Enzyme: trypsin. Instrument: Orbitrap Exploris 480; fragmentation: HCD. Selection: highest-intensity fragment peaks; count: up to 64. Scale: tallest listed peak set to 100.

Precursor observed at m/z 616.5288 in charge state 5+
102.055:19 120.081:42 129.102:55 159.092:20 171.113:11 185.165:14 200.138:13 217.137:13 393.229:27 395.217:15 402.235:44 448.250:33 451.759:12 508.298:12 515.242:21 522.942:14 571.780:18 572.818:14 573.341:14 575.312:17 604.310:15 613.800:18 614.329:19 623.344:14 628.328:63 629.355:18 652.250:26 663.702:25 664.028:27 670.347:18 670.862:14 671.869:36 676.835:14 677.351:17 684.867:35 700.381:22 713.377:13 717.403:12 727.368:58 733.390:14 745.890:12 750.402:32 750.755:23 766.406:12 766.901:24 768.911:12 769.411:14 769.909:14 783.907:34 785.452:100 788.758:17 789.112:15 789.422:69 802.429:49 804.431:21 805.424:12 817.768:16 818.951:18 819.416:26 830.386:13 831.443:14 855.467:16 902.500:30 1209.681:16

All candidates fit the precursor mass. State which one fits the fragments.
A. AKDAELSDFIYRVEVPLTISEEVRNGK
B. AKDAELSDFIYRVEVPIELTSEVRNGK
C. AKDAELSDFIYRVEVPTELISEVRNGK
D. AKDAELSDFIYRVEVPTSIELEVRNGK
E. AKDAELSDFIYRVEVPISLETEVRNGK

Pick C, AKDAELSDFIYRVEVPTELISEVRNGK.

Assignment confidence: 0.99
Fragment matches: 573.341: y5, 789.422: y7, 395.217: y7++, 902.500: y8, 451.759: y8++, 508.298: y9++, 572.818: y10++, 623.344: y11++, 671.869: y12++, 448.250: y12+++, 663.702: y17+++, 750.402: y19+++, 788.758: y20+++, 817.768: y21+++, 855.467: y22+++, 200.138: b2, 515.242: b5, 628.328: b6, 830.386: b8, 819.416: b14++, 129.102: y1-H2O, 614.329: y11-H2O++, 745.890: b13-H2O++, 102.055: immonium E, 120.081: immonium F